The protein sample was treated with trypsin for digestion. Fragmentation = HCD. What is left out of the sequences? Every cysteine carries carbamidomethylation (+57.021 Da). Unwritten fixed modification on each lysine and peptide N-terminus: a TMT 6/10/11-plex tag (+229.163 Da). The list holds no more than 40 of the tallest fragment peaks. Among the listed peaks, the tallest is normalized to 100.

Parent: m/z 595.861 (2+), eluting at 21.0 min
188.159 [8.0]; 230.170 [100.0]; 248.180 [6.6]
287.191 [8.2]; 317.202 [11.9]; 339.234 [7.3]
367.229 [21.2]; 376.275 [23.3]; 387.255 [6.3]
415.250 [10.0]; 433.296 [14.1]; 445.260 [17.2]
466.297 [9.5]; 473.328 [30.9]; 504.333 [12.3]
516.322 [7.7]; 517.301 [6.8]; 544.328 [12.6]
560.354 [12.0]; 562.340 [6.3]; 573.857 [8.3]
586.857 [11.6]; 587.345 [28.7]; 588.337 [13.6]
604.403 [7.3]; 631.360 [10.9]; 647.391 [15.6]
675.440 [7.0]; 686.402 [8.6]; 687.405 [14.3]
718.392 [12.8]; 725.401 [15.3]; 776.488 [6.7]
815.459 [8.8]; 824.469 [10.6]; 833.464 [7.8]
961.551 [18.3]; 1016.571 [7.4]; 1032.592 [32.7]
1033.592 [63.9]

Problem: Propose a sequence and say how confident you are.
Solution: SQVSSPK (prob. 0.99)

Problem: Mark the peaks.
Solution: 230.170 [whole tag]; 317.202 [b1]; 376.275 [y1]; 445.260 [b2]; 473.328 [y2]; 544.328 [b3]; 560.354 [y3]; 586.857 [p-H2O++]; 587.345 [p-NH3++]; 631.360 [b4]; 647.391 [y4]; 718.392 [b5]

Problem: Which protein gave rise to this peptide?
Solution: Protein FAM193B (Fam193b, Q3U2K0, Mus musculus), residues 737 to 743.

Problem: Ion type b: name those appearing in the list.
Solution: b1, b2, b3, b4 and b5.

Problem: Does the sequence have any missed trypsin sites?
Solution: Missed cleavages: none.